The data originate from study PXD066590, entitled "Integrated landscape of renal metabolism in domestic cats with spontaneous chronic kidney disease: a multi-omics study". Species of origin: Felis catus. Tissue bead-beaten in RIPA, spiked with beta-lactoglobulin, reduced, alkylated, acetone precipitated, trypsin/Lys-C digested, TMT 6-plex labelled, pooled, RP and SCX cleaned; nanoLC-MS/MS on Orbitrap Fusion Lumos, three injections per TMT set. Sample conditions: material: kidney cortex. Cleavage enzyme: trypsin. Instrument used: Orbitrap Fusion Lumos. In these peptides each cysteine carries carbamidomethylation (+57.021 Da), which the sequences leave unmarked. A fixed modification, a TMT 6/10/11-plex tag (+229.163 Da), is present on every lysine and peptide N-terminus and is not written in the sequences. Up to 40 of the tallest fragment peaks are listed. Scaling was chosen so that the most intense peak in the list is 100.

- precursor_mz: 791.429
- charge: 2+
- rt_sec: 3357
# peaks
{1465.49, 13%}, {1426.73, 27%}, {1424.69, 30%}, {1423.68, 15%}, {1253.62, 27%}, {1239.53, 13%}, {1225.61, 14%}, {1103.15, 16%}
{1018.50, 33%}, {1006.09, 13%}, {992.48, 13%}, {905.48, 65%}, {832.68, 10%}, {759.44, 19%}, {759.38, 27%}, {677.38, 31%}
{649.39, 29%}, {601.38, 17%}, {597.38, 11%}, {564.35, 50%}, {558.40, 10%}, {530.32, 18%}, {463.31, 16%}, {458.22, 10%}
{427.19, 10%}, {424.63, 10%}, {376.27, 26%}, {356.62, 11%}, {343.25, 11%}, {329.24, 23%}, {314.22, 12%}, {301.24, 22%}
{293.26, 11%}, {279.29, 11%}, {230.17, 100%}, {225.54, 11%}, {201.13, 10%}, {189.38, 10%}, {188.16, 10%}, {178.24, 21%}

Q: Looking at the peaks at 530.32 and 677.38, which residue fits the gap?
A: The distance between the peaks is 147.06, which fits the residue mass of phenylalanine (F), 147.07.

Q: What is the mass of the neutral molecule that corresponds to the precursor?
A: The neutral mass is 1580.843 Da, from (m/z − 1.00728) × 2.

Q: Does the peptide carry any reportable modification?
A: Modifications to report: none.

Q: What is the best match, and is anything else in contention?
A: VSGGFPEDTSK
Confidence in the match: very high, 99%

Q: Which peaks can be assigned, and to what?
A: 230.17 (intact tag) | 301.24 (a1) | 329.24 (b1) | 376.27 (y1) | 463.31 (y2) | 530.32 (b4) | 564.35 (y3) | 649.39 (a5) | 677.38 (b5) | 905.48 (y6) | 1018.50 (b8) | 1253.62 (y10)

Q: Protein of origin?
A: Syntaxin-7 (STX7, A0ABI7XL53), residues 155 to 165.

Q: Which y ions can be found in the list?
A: y1, y2, y3, y6 and y10.

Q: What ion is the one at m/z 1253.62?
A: m/z 1253.62 is y10: the last 10 residues (SGGFPEDTSK), charge 1+.

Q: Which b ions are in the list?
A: b1, b4, b5 and b8.